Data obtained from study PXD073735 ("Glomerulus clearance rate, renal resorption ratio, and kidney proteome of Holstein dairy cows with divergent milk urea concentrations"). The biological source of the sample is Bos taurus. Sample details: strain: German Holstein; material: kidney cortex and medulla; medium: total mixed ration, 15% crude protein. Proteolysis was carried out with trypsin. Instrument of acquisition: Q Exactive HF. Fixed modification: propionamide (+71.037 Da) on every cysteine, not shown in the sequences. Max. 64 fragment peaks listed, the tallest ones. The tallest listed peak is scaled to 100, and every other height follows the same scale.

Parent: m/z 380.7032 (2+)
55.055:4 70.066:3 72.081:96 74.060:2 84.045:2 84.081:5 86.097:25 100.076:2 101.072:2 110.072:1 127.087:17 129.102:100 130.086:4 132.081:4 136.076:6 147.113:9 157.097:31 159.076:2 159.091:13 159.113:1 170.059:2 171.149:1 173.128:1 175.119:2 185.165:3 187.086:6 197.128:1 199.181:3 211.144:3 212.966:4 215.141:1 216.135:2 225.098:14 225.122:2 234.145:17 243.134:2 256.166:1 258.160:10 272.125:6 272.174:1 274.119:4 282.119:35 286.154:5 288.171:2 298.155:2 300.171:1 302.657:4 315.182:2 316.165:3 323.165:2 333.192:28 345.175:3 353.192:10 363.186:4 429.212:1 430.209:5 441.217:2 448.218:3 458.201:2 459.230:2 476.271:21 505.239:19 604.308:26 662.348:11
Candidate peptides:
- GVVGDWK: 95%
PTMs: none; Formula: C35H53N9O10; Precursor error: +0.4 ppm; Bond coverage: 5 of 6; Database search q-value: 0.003; Protein: Sulfotransferase (LOC783020, E1BJ78); Position in protein: 261-267; Protein's organism: Bos taurus; Observed mass: 759.392 Da; Order taken from the database: G1-V2
Annotated peaks: 147.11: y1 | 333.19: y2 | 448.22: y3 | 505.24: y4 | 604.31: y5 | 302.66: y5++ | 157.10: b2 | 256.17: b3 | 130.09: y1-NH3 | 315.18: y2-H2O | 316.17: y2-NH3 | 430.21: y3-H2O | 129.10: a2 | 272.13: VGD internal | 458.20: VGDW internal | 72.08: V immonium | 84.08: K-NH3 immonium | 159.09: W immonium